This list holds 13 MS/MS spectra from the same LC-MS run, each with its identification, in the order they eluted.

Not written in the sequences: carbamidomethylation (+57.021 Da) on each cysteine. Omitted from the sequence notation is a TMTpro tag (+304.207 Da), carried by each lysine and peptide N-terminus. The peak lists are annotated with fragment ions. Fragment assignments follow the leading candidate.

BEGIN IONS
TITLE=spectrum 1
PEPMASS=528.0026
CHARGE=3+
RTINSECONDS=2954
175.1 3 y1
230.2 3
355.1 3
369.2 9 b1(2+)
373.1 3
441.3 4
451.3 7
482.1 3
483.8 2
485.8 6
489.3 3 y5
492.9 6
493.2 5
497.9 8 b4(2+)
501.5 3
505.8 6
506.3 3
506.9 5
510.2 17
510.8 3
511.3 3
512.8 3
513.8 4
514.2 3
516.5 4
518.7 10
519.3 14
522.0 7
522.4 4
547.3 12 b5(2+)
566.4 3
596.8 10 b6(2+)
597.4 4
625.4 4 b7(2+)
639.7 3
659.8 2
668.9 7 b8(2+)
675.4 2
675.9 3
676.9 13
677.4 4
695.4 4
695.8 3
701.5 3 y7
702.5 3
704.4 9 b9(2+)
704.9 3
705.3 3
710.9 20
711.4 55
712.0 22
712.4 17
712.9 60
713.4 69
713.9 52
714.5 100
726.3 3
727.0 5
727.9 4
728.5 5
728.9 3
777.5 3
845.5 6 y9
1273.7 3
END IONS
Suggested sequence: KGSLVVGSAR
ID confidence: fairly high
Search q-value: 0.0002
Taxon: Streptomyces formicae
Measured neutral mass: 1580.986 Da

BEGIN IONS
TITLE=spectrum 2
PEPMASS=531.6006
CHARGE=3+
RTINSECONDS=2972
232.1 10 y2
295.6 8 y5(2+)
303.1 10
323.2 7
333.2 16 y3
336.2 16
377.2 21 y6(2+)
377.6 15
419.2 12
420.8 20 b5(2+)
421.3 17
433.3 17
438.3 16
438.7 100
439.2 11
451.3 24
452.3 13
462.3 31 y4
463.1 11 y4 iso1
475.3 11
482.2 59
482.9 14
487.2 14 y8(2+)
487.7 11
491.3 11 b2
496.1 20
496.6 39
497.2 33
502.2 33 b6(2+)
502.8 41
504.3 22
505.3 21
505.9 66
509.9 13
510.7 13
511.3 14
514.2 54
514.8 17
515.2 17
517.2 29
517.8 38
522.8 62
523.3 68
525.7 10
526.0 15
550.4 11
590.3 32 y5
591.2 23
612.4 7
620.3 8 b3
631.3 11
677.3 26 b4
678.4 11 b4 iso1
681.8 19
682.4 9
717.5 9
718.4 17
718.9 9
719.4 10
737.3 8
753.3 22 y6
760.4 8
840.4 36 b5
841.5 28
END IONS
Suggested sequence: SVEGYYQETGR
ID confidence: fairly high
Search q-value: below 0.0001
Taxon: Streptomyces formicae
Measured neutral mass: 1591.780 Da

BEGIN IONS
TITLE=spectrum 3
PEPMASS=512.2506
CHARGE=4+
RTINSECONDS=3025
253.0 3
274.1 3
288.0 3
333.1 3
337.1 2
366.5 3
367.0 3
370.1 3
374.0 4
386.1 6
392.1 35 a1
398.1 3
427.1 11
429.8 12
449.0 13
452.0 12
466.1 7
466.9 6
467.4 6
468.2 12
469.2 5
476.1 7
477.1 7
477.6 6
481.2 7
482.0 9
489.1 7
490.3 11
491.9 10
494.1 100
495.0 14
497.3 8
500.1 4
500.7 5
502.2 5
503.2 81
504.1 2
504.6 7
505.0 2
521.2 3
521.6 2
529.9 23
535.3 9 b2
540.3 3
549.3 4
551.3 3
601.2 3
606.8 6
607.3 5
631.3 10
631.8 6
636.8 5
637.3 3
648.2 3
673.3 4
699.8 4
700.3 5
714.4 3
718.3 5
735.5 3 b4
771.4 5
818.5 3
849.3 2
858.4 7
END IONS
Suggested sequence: DDLSVDHDAYAEHVR
ID confidence: fairly high
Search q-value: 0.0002
Taxon: Streptomyces formicae
Measured neutral mass: 2044.973 Da

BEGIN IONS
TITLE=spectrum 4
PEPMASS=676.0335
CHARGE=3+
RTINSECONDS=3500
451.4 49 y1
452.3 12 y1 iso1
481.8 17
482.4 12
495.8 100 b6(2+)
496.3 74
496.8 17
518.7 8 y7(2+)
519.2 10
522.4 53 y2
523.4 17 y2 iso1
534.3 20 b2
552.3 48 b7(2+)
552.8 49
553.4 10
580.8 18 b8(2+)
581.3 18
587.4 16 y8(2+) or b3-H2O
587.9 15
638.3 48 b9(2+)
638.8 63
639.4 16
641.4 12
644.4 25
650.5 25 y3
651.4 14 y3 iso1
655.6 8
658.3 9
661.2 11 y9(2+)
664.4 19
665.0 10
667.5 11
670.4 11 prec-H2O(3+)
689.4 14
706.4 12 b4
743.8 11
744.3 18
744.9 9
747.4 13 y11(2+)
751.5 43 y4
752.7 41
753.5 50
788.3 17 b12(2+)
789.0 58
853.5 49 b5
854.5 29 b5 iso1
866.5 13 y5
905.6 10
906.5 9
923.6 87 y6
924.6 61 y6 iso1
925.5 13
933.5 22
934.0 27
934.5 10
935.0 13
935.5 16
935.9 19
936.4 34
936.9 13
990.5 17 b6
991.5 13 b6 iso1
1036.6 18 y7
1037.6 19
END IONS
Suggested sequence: NDATFHIGDTQAK
ID confidence: high
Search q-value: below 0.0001
Taxon: Streptomyces formicae
Measured neutral mass: 2025.079 Da

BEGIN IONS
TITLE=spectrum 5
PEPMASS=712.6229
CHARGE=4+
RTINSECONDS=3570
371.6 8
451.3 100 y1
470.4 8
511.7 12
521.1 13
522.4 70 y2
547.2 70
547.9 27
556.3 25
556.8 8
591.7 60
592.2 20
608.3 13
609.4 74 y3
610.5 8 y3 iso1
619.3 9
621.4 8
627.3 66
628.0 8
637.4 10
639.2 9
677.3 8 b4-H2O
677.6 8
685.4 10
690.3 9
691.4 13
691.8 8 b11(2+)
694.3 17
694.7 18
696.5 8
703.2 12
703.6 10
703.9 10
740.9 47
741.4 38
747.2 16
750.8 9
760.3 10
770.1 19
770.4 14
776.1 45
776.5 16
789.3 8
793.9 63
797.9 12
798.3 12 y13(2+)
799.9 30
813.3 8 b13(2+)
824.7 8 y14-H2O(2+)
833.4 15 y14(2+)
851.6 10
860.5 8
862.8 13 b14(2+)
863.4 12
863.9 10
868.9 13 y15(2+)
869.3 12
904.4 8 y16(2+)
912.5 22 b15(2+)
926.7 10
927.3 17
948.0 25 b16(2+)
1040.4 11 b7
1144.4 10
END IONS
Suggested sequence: TSTTDETAAAQDEVVAGTSVSAK
ID confidence: fairly high
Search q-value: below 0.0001
Taxon: Streptomyces formicae
Measured neutral mass: 2846.462 Da

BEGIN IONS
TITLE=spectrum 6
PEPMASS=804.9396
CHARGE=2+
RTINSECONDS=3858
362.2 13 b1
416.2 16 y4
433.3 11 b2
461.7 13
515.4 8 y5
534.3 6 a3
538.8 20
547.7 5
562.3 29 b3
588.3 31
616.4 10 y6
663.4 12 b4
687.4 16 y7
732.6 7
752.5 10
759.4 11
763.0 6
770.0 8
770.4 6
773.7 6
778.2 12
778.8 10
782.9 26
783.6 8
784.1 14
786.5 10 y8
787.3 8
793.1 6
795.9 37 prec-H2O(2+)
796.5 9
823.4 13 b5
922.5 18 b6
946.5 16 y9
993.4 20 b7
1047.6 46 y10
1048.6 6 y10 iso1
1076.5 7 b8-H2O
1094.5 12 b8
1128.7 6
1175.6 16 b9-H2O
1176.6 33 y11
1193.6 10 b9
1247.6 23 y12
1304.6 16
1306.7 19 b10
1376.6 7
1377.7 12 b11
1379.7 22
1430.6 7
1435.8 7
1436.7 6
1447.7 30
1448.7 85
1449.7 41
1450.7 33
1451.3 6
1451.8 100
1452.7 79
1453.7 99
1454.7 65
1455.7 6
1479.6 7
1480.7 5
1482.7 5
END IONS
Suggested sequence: GAETCVATVIAGR
ID confidence: high
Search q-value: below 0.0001
Taxon: Streptomyces formicae
Measured neutral mass: 1607.865 Da

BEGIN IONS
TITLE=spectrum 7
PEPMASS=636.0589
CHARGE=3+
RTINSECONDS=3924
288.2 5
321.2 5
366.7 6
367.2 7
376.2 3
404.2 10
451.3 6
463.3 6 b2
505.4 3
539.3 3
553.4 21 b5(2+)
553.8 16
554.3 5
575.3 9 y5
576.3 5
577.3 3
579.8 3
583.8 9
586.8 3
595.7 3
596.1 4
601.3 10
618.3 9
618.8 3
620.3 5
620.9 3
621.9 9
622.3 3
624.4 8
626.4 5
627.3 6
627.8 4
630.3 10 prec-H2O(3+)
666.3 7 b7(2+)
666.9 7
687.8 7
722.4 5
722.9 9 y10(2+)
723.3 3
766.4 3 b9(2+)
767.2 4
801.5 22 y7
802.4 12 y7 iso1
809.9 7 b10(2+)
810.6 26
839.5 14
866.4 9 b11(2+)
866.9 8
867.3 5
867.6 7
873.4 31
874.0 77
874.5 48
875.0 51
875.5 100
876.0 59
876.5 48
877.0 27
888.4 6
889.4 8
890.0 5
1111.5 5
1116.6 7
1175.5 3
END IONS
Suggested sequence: GTPLKPESLSLR
ID confidence: fairly high
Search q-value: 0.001
Taxon: Streptomyces formicae
Measured neutral mass: 1905.155 Da

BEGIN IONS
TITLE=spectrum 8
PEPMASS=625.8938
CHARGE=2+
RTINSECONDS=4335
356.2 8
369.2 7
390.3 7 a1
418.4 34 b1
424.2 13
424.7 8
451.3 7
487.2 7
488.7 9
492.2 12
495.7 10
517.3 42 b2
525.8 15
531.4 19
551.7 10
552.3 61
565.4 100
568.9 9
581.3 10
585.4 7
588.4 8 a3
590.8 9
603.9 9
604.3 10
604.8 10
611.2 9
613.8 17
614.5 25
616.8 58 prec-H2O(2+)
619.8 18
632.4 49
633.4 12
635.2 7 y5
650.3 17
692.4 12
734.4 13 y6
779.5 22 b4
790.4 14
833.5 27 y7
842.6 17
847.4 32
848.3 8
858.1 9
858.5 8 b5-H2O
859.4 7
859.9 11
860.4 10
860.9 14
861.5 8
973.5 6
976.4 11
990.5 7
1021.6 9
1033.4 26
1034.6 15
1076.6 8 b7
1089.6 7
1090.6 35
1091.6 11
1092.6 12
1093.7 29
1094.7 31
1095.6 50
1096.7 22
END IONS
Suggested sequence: LVVYPISR
ID confidence: high
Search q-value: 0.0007
Taxon: Streptomyces formicae
Measured neutral mass: 1249.773 Da

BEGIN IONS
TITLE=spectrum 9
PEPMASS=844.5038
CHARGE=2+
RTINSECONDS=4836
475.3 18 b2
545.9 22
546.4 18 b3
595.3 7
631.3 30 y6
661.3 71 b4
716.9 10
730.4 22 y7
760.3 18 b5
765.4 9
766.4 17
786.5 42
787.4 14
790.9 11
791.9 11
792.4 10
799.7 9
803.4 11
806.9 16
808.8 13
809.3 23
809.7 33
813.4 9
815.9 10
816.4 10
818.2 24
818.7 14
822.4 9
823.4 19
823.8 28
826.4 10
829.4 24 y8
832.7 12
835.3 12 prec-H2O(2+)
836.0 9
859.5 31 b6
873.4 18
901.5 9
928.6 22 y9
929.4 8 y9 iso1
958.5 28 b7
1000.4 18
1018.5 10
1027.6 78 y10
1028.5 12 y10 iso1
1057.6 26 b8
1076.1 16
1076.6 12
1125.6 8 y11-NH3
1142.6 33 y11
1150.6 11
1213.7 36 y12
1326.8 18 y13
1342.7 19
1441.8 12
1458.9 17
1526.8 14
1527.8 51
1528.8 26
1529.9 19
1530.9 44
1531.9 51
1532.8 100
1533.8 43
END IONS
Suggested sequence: GLADVVVVGAQTVR
ID confidence: high
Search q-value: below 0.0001
Taxon: Streptomyces formicae
Measured neutral mass: 1686.993 Da

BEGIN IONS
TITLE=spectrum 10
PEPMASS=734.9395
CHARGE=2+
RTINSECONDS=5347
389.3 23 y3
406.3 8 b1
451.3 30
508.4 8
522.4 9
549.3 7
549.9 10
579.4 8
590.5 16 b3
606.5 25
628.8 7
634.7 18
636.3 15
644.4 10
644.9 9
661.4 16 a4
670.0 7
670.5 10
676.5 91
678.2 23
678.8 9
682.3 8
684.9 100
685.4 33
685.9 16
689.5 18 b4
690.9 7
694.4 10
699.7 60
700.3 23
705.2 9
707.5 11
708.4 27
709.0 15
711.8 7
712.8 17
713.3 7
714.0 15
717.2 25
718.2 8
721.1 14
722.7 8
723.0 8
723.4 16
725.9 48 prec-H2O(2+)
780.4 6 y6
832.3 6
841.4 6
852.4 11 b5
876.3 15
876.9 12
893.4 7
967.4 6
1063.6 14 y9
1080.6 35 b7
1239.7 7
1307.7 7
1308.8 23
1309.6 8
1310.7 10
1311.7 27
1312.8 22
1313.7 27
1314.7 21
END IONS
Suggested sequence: TIAVYLDTLR
ID confidence: fairly high
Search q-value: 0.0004
Taxon: Streptomyces formicae
Measured neutral mass: 1467.864 Da

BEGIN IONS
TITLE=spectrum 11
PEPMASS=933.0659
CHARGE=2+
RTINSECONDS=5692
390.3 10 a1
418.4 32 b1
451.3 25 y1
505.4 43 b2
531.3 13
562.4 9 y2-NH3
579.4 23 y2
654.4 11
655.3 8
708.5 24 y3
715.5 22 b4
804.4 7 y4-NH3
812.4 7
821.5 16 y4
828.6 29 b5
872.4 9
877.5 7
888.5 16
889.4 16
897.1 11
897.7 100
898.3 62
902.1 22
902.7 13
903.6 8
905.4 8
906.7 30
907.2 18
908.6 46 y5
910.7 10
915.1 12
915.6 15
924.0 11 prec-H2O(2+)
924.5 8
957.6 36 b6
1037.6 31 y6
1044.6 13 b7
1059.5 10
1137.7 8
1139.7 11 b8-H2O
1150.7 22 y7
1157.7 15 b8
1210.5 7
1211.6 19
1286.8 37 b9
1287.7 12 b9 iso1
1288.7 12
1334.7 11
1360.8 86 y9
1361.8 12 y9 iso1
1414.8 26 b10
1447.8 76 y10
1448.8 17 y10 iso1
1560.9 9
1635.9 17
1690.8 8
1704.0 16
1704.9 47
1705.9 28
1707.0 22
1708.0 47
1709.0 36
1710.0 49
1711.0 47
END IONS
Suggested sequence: LSPLLESLEQK
ID confidence: high
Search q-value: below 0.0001
Taxon: Streptomyces formicae
Measured neutral mass: 1864.117 Da

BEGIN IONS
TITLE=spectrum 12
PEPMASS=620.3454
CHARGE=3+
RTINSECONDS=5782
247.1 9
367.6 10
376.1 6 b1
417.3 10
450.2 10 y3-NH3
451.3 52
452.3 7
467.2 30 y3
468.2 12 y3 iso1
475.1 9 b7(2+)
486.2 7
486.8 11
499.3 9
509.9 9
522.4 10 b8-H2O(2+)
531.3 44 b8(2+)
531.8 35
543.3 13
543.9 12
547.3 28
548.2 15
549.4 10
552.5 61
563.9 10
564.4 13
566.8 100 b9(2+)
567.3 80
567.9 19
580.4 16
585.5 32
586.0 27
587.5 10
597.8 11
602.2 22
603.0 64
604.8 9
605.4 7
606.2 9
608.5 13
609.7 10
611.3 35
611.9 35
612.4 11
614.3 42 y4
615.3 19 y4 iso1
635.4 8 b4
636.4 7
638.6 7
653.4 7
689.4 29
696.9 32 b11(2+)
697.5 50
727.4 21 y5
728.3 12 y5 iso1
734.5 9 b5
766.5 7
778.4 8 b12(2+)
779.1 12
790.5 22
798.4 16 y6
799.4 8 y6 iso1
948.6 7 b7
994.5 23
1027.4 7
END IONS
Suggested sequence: AGTTVVDLALFYER
ID confidence: fairly high
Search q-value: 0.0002
Taxon: Streptomyces formicae
Measured neutral mass: 1858.014 Da

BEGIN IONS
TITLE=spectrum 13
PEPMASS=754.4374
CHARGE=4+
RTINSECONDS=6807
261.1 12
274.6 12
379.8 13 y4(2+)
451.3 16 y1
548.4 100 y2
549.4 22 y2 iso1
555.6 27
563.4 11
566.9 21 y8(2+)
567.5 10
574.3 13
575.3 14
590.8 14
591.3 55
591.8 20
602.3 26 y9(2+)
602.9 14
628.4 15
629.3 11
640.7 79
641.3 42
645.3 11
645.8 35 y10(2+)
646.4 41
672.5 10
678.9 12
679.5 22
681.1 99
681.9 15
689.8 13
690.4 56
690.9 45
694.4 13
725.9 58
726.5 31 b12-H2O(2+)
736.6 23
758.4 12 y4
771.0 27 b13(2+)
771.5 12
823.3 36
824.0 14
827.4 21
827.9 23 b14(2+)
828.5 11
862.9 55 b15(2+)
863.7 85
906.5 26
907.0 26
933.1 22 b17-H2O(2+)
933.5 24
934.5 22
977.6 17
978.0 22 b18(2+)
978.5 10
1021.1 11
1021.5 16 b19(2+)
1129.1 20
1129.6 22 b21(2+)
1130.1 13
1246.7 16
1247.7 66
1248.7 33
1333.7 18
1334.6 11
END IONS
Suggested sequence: LTEPAADLAVALALASAASDTPLPK
ID confidence: fairly high
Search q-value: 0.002
Taxon: Streptomyces formicae
Measured neutral mass: 3013.720 Da

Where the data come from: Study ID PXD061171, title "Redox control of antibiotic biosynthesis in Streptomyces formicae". This sample is of Streptomyces formicae origin. Sample conditions: material: whole-cell biomass; medium: SFM agar; time: 5 days growth. Digested with trypsin. Setup: Orbitrap Eclipse, CID. Fragment m/z values are accurate only to about 0.5.